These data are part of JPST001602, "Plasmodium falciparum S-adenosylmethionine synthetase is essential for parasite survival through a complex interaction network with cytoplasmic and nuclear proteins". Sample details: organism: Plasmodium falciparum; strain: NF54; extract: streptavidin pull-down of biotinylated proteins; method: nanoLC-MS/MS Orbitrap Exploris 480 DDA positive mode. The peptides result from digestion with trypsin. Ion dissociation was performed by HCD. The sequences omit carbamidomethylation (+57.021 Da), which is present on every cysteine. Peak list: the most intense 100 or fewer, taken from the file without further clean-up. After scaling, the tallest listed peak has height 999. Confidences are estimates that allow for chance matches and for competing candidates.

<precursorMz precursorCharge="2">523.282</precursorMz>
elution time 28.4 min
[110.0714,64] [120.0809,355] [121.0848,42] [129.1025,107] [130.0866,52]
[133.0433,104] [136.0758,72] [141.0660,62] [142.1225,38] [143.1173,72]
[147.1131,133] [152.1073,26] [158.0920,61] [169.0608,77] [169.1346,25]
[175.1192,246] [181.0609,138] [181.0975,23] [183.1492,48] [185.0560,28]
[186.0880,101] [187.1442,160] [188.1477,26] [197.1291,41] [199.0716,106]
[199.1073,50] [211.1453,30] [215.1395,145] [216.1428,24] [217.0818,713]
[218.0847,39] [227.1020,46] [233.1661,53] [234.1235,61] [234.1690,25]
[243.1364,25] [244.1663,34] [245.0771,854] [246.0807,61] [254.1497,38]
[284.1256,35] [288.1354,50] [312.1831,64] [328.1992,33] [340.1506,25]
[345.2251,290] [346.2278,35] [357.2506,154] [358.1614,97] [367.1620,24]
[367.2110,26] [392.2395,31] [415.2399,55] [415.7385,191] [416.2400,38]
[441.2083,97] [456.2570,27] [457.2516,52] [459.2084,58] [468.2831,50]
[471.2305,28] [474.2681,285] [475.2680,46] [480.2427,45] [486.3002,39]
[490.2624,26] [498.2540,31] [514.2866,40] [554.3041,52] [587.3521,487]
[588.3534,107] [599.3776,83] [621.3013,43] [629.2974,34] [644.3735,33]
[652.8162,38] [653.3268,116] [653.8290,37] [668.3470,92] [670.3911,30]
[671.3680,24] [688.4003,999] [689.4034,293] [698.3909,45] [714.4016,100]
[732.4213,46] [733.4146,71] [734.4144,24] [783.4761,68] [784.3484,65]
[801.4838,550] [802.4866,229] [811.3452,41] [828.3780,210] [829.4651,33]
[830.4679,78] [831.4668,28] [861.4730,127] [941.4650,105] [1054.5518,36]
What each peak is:
175.1192	y(1)+
345.2251	y(3)+
474.2681	y(4)+
587.3521	y(5)+
688.4003	y(6)+
801.4838	y(7)+
245.0771	b(2)+
358.1614	b(3)+
459.2084	b(4)+
158.0920	y(1)-NH3+
328.1992	y(3)-NH3+
456.2570	y(4)-H2O+
670.3911	y(6)-H2O+
671.3680	y(6)-NH3+
783.4761	y(7)-H2O+
392.2395	y(7)-H2O++
457.2516	y(8)-NH3++
340.1506	b(3)-H2O+
217.0818	a(2)+
187.1442	LT-CO internal
197.1291	LT-H2O internal
215.1395	LT internal
243.1364	EL internal
188.1477	LT-CO internal iso1
216.1428	LT internal iso1
218.0847	a(2)+ iso1
246.0807	b(2)+ iso1
346.2278	y(3)+ iso1
475.2680	y(4)+ iso1
588.3534	y(5)+ iso1
689.4034	y(6)+ iso1
802.4866	y(7)+ iso1
Top candidate: DELTLEGIR, probability 99%
Mods: none
Intensity explained: 58%
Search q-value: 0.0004
Measured neutral mass: 1044.549 Da
Likely interfering peptide: MPEGTLICNLEHR/3 at m/z 523.92, with y(4)+ 554.3041, b(6)+ 629.2974, y(5)+ 668.3470, y(6)+ 828.3780, y(7)+ 941.4650, y(8)+ 1054.5518